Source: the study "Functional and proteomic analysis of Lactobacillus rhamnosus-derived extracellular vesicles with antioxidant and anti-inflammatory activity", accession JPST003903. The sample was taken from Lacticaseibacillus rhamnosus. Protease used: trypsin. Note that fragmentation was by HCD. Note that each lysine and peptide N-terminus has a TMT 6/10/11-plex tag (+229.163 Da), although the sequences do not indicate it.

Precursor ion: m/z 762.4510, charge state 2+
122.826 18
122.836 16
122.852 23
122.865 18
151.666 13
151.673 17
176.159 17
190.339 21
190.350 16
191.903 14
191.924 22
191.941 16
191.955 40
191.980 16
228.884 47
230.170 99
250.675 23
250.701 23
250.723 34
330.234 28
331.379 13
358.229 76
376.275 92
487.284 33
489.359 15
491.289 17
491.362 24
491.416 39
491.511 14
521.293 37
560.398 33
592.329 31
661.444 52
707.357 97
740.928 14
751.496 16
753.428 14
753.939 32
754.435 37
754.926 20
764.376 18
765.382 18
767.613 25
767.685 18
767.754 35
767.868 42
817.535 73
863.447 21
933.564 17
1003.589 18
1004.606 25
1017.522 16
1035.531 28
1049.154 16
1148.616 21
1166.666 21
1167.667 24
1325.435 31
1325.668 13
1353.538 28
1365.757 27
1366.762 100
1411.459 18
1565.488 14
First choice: QYAN(deam)GVTAIK (0.99)
Modifications: deamidation on N4 | Chemical formula: C63[13C]8H116N14[15N]2O20 | Backbone bonds with an ion: 9 of 9 | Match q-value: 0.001 | From protein: Cell division ATP-binding protein FtsE (ftsE, A0A2A5L6V2) | Location: 10-19 | Organism: Lacticaseibacillus rhamnosus | Precursor neutral mass: 1522.887 Da
Annotation:
- tag ion, 230.170
- a1, 330.234
- b1, 358.229
- y1, 376.275
- y2, 489.359
- b2, 521.293
- y3, 560.398
- b3, 592.329
- y4, 661.444
- b4, 707.357
- parent-NH3²⁺, 753.939
- parent-NH3²⁺ M+1, 754.435
- b5, 764.376
- y6, 817.535
- b6, 863.447
- b8-H2O, 1017.522
- b8, 1035.531
- b9, 1148.616
- y9, 1166.666
- y9 M+1, 1167.667